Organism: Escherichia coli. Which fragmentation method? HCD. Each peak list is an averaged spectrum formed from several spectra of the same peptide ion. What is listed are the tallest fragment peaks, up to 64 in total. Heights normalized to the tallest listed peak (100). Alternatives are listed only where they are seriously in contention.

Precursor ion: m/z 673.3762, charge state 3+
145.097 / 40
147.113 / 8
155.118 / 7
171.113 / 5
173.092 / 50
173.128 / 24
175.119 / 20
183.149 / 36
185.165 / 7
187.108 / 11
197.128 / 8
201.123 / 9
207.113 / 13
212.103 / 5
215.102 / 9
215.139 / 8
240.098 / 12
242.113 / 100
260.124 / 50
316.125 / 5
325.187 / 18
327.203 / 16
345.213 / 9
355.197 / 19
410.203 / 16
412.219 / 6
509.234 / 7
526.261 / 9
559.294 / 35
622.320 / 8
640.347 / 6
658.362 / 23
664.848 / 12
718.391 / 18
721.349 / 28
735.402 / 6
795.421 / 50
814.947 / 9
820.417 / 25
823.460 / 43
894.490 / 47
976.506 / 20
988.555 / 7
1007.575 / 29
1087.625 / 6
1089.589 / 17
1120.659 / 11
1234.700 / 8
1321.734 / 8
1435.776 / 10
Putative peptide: TASIPINSNLIVHVGNNVR
Chance of being right: 99%
PTMs: none; Elemental formula: C87H148N28O27; Monoisotopic mass: 2017.1069 Da; Intensity explained: 67%; Bonds covered: 13 of 18; Source protein: Translocation and assembly module subunit TamB (tamB, P39321); Location: 1021-1039; Order not shown by the fragments: T1-A2, P5-I6, G15-V18
Peaks accounted for: 175.119 y1; 559.294 y5; 658.362 y6; 795.421 y7; 894.490 y8; 1007.575 y9; 1120.659 y10; 1234.700 y11; 1321.734 y12; 1435.776 y13; 718.391 y13(2+); 823.460 y15(2+); 173.092 b2; 260.124 b3; 814.947 y15-NH3(2+); 242.113 b3-H2O; 355.197 b4-H2O; 145.097 a2; 173.128 int. SI-CO; 201.123 int. SI; 316.125 int. NSN; 325.187 int. PIN; 412.219 int. PINS; 526.261 int. PINSN